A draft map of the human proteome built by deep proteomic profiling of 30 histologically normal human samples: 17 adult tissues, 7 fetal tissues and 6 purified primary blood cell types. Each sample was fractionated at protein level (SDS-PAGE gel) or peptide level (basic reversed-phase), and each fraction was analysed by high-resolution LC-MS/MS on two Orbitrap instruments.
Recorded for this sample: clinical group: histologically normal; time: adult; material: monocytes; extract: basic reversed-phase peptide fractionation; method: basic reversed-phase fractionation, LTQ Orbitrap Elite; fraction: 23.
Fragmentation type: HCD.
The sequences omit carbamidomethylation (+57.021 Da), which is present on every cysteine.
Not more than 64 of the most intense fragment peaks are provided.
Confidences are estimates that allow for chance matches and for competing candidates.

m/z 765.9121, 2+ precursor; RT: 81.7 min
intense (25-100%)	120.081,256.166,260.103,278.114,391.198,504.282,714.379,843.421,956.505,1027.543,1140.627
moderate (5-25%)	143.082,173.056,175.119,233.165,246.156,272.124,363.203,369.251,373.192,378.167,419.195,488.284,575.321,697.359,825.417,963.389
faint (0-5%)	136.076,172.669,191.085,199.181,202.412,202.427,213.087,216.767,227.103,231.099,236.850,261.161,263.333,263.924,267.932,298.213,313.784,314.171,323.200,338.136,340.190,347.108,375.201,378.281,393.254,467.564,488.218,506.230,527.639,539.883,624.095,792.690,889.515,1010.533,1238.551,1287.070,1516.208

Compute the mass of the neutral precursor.
1529.810 Da = 2 × (m/z − 1.00728).

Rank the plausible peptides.
[+43.0058]-SFLLALEPELEAR
Est. probability: 0.99
Could also be: n/a

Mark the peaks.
[(175.12, "y1"), (246.16, "y2"), (375.20, "y3"), (488.28, "y4"), (714.38, "y6"), (843.42, "y7"), (956.51, "y8"), (1027.54, "y9"), (1140.63, "y10"), (278.11, "b2"), (391.20, "b3"), (504.28, "b4"), (575.32, "b5"), (697.36, "y6-NH3"), (825.42, "y7-H2O"), (260.10, "b2-H2O"), (373.19, "b3-H2O"), (363.20, "a3"), (227.10, "int(EP)"), (233.17, "int(FL-CO)"), (261.16, "int(FL)"), (298.21, "int(LLA)"), (314.17, "int(ALE)"), (340.19, "int(LEP)"), (120.08, "imm(F)")]

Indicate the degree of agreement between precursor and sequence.
Taking 765.9118 as the calculated m/z, the error equals +0.4 ppm.

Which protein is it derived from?
Dolichyl-diphosphooligosaccharide--protein glycosyltransferase subunit 1 (RPN1, P04843), residues 68 to 80.

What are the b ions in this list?
b2, b3, b4 and b5.

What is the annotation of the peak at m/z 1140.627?
m/z: 1140.627 | Ion: y10 | Description: the last 10 residues (LALEPELEAR), charge 1+